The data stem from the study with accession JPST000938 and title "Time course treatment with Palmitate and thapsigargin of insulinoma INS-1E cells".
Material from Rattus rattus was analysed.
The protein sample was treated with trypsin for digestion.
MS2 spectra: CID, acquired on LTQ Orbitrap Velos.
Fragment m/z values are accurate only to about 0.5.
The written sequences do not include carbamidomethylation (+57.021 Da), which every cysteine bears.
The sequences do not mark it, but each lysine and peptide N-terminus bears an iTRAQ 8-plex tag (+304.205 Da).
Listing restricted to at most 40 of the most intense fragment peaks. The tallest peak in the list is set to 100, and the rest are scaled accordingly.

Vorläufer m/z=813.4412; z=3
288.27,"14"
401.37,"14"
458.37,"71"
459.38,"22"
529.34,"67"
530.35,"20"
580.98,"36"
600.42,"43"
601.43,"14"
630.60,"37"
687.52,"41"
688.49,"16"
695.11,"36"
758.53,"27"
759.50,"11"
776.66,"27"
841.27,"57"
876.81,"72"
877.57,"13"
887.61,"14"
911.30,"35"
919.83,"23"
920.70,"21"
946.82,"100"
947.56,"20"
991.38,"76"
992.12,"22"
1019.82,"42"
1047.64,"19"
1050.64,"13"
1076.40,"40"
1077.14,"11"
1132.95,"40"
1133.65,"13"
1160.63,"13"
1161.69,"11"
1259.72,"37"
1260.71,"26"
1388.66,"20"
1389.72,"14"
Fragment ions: y2 +IR (288.27) | y3 +L (401.37) | y4 +G (458.37) | y5 +A (529.34) | y6 +A (600.42) | y7 +S (687.52) | y8 +A (758.53) | y9 +E (887.61) | y10 +Y (1050.64) | y18++ (946.82) | b7 (1047.64) | b8 +L (1160.63) | b8++ (580.98) | b9 +V (1259.72) | b9++ (630.60) | b10 +E (1388.66) | b10++ (695.11) | b11++ +Y (776.66) | b12++ +E (841.27) | b13++ +A (876.81) | b14++ +S (919.83) | b16++ +AA (991.38) | b17++ +G (1019.82) | b18++ +L (1076.40) | b19++ +I (1132.95) | b14-H2O++ (911.30) | y4 iso1 (459.38) | y5 iso1 (530.35) | y6 iso1 (601.43) | y7 iso1 (688.49) | y8 iso1 (759.50) | b8 iso1 (1161.69) | b9 iso1 (1260.71) | b10 iso1 (1389.72)
Candidate: LEGSEVQLVEYEASAAGLIR
Reliability: 99%
Modifications: only the fixed ones | Calculated mass: 2437.3007 Da | Precursor mass error: +0.4 ppm | Neutral mass: 2437.302 Da | Order not shown by the fragments: L1-E2, G3-Q7